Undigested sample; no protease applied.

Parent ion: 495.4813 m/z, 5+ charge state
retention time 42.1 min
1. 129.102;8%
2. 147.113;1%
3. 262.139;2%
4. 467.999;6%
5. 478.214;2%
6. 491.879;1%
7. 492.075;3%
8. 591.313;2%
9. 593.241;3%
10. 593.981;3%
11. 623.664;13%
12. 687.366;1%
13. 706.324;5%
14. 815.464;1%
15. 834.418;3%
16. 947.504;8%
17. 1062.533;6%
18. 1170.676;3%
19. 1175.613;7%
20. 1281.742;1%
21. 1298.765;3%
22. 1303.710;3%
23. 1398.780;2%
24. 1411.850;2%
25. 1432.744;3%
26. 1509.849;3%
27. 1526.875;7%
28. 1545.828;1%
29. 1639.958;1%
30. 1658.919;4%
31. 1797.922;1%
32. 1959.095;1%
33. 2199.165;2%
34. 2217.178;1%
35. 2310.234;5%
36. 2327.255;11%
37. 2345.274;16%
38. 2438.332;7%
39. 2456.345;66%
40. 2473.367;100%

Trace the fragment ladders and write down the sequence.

With m/z 495.4813 and charge 5+, the precursor has a neutral mass of 2472.370 Da.

Stepping through the y ions from the C-terminus, beginning from water plus a proton (19.018):
y1 147.113: +128.095 = K
y2 262.139: +115.026 = D
y4 478.214: +216.075 = a gap, perhaps C + L/I, or D + T, or E + S
y5 593.241: +115.027 = D
y6 706.324: +113.083 = L/I
y7 834.418: +128.094 = K
y8 947.504: +113.086 = L/I
y9 1062.533: +115.029 = D
y10 1175.613: +113.080 = L/I
y11 1303.710: +128.097 = K
y12 1432.744: +129.034 = E
y13 1545.828: +113.084 = L/I
y14 1658.919: +113.091 = L/I
y? 1959.095: +300.176 = an unresolved gap
y? 2217.178: +258.083 = maybe E + E
y? 2345.274: +128.096 = K
Remaining mass between the last y ion and MH+: 128.10 = K

b series (read from the N-terminus; start 1.007, a proton):
b? 687.366: +686.359 = an unresolved gap
b? 815.464: +128.098 = K
b? 1170.676: +355.212 = an unresolved gap
b? 1298.765: +128.089 = K
b? 1411.850: +113.085 = L/I
b? 1526.875: +115.025 = D
b? 1639.958: +113.083 = L/I
b? 2327.255: +687.297 = an unresolved gap
Remainder from the last b ion to MH+ minus water: 128.11 = K

Between the cleavages of b 687.366 and y 1959.095, by the precursor mass: 172.08 = a gap, perhaps A + T

Combined: KK<gap 258.083><gap 172.08>KLLEKLDLKLD<gap 216.075>DK. These steps give only the mass of each gap. Each L may be isoleucine.

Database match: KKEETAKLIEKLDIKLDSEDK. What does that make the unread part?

The gap of 258.083 is EE, calculated 258.085.
The gap of 172.08 is TA, calculated 172.085.
The gap of 216.075 is SE, calculated 216.075.
Total: 2472.369 Da calculated, 2472.370 Da from the precursor.

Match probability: 0.99
Peak annotations: precursor = 2473.367, y20 = 2345.274, b20 = 2327.255, b2^2+ = 129.102, y8 = 947.504, y10 = 1175.613, b13 = 1526.875, y9 = 1062.533, y6 = 706.324, b20-NH3 = 2310.234, y14 = 1658.919, b11 = 1298.765, y5 = 593.241, b13-NH3 = 1509.849, y7 = 834.418, b10 = 1170.676, precursor-NH3^5+ = 492.075, y11 = 1303.710, y12 = 1432.744, y2 = 262.139, y4 = 478.214, b12 = 1411.850, y19-H2O = 2199.165, y13 = 1545.828, precursor-H2O^5+ = 491.879, y19 = 2217.178, b11-NH3 = 1281.742, b7 = 815.464, y1 = 147.113, b14 = 1639.958, y17 = 1959.095, b6 = 687.366